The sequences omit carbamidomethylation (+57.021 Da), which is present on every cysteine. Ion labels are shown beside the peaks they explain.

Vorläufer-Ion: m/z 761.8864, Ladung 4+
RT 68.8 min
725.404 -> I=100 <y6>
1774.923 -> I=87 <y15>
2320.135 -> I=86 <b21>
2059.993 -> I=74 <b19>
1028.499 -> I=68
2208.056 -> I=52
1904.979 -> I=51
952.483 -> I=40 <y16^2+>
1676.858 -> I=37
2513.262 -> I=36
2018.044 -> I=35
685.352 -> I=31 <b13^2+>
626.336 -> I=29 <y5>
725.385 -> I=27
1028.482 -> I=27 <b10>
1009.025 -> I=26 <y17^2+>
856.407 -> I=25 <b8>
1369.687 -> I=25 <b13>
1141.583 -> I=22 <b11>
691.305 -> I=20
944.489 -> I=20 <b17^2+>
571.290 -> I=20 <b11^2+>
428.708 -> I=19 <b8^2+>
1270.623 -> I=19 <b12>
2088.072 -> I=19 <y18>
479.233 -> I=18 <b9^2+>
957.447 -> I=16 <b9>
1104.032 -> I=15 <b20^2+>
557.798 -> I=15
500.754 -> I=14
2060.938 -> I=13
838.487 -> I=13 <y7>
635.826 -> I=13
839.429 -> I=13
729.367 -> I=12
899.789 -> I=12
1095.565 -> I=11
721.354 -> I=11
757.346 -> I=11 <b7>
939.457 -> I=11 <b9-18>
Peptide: KPTEDGEVTAIEVFNKEGDFIVQFFGK, probability 90%
PTMs: none
Calculated mass: 3043.5179 Da
Neutral mass: 3043.516 Da

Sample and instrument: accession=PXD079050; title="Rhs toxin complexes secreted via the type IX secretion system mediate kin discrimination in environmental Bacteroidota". The analysed material came from Chryseobacterium nematophagum. The sample: material: culture supernatant (secreted proteins); time: overnight culture; extract: TCA precipitation. Proteolytic enzyme: trypsin. Source instrument: timsTOF HT.